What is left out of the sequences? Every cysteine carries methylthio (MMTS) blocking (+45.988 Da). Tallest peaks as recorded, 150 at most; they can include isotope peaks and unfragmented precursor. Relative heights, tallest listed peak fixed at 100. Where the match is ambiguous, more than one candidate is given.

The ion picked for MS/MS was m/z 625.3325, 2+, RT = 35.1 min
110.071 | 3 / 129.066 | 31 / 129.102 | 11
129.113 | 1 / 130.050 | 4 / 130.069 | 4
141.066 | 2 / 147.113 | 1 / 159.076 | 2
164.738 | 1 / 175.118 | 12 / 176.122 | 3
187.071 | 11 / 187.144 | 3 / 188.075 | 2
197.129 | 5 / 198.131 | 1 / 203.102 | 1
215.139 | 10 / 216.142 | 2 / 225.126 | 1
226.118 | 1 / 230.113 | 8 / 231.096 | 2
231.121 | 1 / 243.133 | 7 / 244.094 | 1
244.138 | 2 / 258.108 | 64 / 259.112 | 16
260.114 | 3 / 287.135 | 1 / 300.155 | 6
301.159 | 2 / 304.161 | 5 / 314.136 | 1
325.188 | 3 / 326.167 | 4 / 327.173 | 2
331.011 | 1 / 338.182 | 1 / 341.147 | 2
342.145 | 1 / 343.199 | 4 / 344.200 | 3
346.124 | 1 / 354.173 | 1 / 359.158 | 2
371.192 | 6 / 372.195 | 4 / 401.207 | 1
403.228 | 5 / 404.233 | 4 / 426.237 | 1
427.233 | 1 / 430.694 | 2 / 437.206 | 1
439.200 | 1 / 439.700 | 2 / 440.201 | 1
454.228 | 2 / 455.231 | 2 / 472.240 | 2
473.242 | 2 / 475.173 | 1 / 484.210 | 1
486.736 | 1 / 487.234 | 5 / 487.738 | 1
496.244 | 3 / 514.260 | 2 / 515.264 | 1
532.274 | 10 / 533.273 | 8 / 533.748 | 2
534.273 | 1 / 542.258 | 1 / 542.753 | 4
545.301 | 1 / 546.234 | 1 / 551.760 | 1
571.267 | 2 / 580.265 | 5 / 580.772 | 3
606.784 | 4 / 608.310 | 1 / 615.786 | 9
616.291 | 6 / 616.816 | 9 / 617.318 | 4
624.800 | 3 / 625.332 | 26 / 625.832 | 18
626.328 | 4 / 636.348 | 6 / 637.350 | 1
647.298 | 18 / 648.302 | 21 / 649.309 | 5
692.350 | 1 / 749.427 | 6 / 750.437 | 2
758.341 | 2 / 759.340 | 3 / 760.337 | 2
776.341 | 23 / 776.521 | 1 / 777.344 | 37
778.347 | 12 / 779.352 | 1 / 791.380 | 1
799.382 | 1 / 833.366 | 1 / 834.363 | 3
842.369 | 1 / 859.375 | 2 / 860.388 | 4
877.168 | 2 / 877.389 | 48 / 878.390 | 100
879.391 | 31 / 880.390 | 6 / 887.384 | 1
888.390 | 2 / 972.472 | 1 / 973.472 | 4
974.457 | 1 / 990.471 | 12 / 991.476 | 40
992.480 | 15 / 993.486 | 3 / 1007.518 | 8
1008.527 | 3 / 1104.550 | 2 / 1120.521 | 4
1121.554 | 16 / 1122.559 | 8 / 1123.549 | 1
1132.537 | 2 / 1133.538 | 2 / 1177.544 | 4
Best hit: KNEELGQLYR
Probability: 0.90
Modifications: none | Monoisotopic mass: 1248.6463 Da | Precursor error: +3.4 ppm | Share of listed intensity explained: 16% | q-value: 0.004 | Organism: Rattus norvegicus | Observed mass: 1248.650 Da | Residues the ladder does not order: G6-Q7
Identified fragments:
R immonium: 129.113
y1: 175.118
y1 iso1: 176.122
b2-NH3: 226.118
y2: 338.182
b3-H2O: 354.173
b4-NH3: 484.210
prec-NH3^2+: 616.816
prec-NH3^2+ iso1: 617.318
prec^2+: 625.332
prec^2+ iso1: 625.832
prec^2+ iso2: 626.328
y5: 636.348
y5 iso1: 637.350
y6: 749.427
y6 iso1: 750.437
b7: 799.382
y8-NH3: 990.471
y8: 1007.518
y8 iso1: 1008.527
y9: 1121.554
y9 iso1: 1122.559

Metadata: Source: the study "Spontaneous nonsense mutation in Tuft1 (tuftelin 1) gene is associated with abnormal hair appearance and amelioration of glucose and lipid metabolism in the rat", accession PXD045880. The sample was prepared from Rattus norvegicus. The sample: strain: BXH6 recombinant inbred; material: liver; genotype: wild type. Enzyme used for proteolysis: trypsin. MS instrument: Orbitrap Exploris 480 | fragmentation: HCD.